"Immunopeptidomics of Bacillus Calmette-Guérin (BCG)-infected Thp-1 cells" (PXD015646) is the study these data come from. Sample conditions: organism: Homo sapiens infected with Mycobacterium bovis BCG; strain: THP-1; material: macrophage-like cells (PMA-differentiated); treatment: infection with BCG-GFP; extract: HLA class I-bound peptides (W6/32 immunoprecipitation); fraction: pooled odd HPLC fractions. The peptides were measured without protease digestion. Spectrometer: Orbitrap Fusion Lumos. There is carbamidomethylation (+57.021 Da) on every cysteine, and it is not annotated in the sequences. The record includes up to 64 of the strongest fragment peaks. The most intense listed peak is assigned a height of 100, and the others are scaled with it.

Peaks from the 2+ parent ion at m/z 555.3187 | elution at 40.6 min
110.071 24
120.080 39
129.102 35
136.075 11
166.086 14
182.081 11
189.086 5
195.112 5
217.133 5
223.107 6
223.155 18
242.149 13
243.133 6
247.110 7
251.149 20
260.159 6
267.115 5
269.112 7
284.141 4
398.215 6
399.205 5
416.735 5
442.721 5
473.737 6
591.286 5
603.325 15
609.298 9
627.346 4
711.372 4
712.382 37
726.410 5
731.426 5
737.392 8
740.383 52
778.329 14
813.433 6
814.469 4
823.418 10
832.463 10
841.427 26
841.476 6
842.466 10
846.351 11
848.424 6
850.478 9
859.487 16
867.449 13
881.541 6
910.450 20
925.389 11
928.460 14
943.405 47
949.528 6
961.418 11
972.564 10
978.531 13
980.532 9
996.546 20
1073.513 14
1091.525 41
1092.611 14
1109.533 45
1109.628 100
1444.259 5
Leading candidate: HLQETKLQL, almost certain, 99%
Formula: C49H84N14O15
Theoretical neutral mass: 1108.6241 Da
Share of listed intensity explained: 31%
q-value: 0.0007
From protein: Kinesin-like protein KIF11 (KIF11, P52732)
Location: 467-475
Precursor neutral mass: 1108.623 Da
Stretches of unproven order: E4-T5
Peaks accounted for:
imm. H: 110.071
a2: 223.155
y2-H2O: 242.149
y2-NH3: 243.133
b2: 251.149
y2: 260.159
b7-H2O++: 416.735
b5-H2O: 591.286
b5: 609.298
y6: 731.426
b6: 737.392
b7-H2O: 832.463
y7-H2O: 841.476
y7-NH3: 842.466
b7: 850.478
y7: 859.487
y8: 972.564
b8: 978.531
parent: 1109.628
Likely also present: ADRLFHTSY, charge 2, m/z 555.27; its peaks: y1 182.081, y2 269.112, b5 603.325, b6 740.383, b7 841.427, b8 928.460